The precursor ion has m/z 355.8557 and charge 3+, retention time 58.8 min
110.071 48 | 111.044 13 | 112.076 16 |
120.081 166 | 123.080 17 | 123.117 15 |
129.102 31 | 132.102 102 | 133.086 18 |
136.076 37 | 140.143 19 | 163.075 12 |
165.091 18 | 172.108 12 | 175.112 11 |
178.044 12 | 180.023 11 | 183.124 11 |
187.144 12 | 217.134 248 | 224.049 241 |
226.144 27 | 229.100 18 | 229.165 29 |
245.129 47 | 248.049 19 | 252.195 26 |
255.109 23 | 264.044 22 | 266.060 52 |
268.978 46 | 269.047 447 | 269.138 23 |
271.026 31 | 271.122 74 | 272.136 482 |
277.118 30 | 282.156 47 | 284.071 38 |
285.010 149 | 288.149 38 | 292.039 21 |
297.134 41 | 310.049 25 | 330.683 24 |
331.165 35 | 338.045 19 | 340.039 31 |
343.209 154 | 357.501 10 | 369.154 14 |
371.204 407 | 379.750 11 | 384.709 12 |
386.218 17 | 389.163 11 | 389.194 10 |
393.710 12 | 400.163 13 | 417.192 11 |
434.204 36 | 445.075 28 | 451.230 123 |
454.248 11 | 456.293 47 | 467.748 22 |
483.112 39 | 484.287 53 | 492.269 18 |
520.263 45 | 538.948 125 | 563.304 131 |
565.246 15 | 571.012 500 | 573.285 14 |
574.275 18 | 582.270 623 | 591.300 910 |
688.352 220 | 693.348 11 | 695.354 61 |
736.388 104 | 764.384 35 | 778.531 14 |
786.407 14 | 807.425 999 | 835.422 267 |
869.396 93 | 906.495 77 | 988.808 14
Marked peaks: y_3 451.23; y_4 582.27; y_5 695.35; b_2 272.14; b_3 371.20; b_4 484.29; b_6^2 386.22; y_2-18 277.12; y_3-17 434.20; y_4-17 565.25; b_2-17 255.11; a_3 343.21; a_4 456.29; int(MRE) 417.19; immonium F 120.08
Interpretation: RDVIMREF, probability 99%
Calculated monoisotopic mass: 1064.5437 Da; Precursor error: +1.5 ppm; Explained intensity: 27%; Bonds covered: 5 of 7; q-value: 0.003; Neutral mass: 1064.545 Da

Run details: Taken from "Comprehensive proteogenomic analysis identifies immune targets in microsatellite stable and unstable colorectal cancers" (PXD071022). Species sampled: Homo sapiens. The sample: material: primary tumor tissue (large intestine); clinical group: colorectal adenocarcinoma; extract: HLA class I peptides (W6/32 immunoprecipitation). No protease digestion was performed before the peptides were measured. Source instrument: Orbitrap Ascend.